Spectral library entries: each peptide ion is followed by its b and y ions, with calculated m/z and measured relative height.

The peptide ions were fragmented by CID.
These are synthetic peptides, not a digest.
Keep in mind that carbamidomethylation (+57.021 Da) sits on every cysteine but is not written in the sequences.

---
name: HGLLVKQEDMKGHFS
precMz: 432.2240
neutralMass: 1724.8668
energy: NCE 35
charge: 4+
ions:
  195.088: 3  # b2
  211.132: 1  # b4 2+
  224.103: 1  # y4 2+
  236.116: 1  # y6 3+
  253.118: 5  # y2
  274.459: 1  # y7 3+
  288.150: 1  # y5 2+
  302.512: 1  # b8 3+
  308.172: 3  # b3
  317.473: 1  # y8 3+
  340.854: 1  # b9 3+
  353.671: 100  # y6 2+
  360.159: 1  # y9 3+
  384.534: 1  # b10 3+
  388.742: 2  # b7 2+
  390.177: 1  # y3
  402.857: 2  # y10 3+
  421.256: 5  # b4
  435.880: 1  # y11 3+
  446.240: 1  # b12 3+
  447.199: 5  # y4
  453.264: 2  # b8 2+
  473.575: 1  # y12 3+
  475.705: 1  # y8 2+
  491.926: 75  # b13 3+
  510.777: 71  # b9 2+
  511.269: 58  # y13 3+
  520.324: 13  # b5
  530.277: 5  # y14 3+
  539.735: 2  # y9 2+
  540.949: 7  # b14 3+
  575.294: 5  # y5
  576.298: 2  # b10 2+
  603.782: 2  # y10 2+
  640.345: 1  # b11 2+
  648.419: 3  # b6
  653.316: 1  # y11 2+
  668.856: 2  # b12 2+
  706.334: 1  # y6
  709.858: 1  # y12 2+
  737.385: 1  # b13 2+
  766.401: 1  # y13 2+
  776.478: 1  # b7
  821.361: 1  # y7
  950.404: 1  # y8
  1078.462: 1  # y9

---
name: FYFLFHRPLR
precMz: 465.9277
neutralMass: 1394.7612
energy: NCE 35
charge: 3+
ions:
  175.119: 1  # y1
  193.132: 1  # y3 2+
  271.182: 1  # y4 2+
  288.203: 1  # y2
  311.139: 7  # b2
  339.712: 2  # y5 2+
  385.256: 2  # y3
  413.246: 5  # y6 2+
  458.207: 2  # b3
  469.788: 1  # y7 2+
  506.264: 2  # b7 2+
  541.357: 3  # y4
  543.322: 100  # y8 2+
  554.790: 1  # b8 2+
  571.292: 1  # b4
  611.332: 1  # b9 2+
  624.854: 16  # y9 2+
  678.416: 1  # y5
  718.360: 1  # b5
  855.419: 1  # b6
  938.568: 1  # y7
  1011.520: 1  # b7

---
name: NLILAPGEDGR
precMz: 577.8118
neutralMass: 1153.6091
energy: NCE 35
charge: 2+
ions:
  175.119: 1  # y1
  228.134: 13  # b2
  232.140: 1  # y2
  315.646: 1  # y6 2+
  341.218: 66  # b3
  347.167: 1  # y3
  351.164: 1  # y7 2+
  407.706: 1  # y8 2+
  454.302: 30  # b4
  464.248: 10  # y9 2+
  476.210: 1  # y4
  520.790: 1  # y10 2+
  525.340: 54  # b5
  533.231: 1  # y5
  622.392: 1  # b6
  630.284: 87  # y6
  679.414: 1  # b7
  701.321: 60  # y7
  808.456: 1  # b8
  814.405: 100  # y8
  923.483: 1  # b9
  927.489: 30  # y9
  980.505: 1  # b10

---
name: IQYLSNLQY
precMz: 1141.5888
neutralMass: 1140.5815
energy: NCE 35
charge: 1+
ions:
  405.213: 10  # b3
  423.224: 2  # y3
  518.297: 8  # b4
  537.267: 3  # y4
  605.329: 5  # b5
  624.299: 13  # y5
  719.372: 30  # b6
  737.383: 12  # y6
  832.456: 100  # b7
  900.446: 31  # y7
  960.515: 76  # b8
  1028.505: 1  # y8

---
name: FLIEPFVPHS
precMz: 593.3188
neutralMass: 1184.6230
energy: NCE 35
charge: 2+
ions:
  243.109: 9  # y2
  261.160: 30  # b2
  293.653: 1  # y5 2+
  340.162: 16  # y3
  342.179: 14  # y6 2+
  374.244: 15  # b3
  406.701: 1  # y7 2+
  439.230: 4  # y4
  463.243: 15  # y8 2+
  503.286: 48  # b4
  519.785: 2  # y9 2+
  540.797: 4  # b9 2+
  586.298: 2  # y5
  600.339: 1  # b5
  683.351: 100  # y6
  747.408: 3  # b6
  812.394: 33  # y7
  846.476: 13  # b7
  925.478: 42  # y8
  943.529: 1  # b8
  1038.562: 1  # y9
  1080.588: 1  # b9